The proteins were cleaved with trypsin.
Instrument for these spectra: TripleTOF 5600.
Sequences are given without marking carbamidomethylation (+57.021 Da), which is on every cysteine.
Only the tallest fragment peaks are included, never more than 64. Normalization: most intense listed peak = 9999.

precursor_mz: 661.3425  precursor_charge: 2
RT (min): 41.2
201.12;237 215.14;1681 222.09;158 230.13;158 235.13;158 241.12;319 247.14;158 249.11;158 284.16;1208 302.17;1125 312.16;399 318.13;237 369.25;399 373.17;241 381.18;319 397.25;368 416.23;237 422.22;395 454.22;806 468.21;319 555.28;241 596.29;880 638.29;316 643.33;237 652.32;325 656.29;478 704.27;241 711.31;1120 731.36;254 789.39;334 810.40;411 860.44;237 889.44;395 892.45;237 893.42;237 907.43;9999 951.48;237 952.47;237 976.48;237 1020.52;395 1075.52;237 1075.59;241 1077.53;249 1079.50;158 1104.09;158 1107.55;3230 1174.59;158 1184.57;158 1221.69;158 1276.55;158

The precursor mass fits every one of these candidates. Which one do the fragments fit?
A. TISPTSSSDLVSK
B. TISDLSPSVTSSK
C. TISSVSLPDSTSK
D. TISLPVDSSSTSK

D. Matched ions (b and y): 3 for A, 4 for B, 4 for C and 8 for D.

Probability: 99%
Peak identities: IS internal 201.12, b3-H2O 284.16, b3 302.17, PVD internal 312.16, b4-H2O 397.25, y4 422.22, y9 2+ 454.22, y6 596.29, y7 711.31, y9 907.43, y10 1020.52, y11 1107.55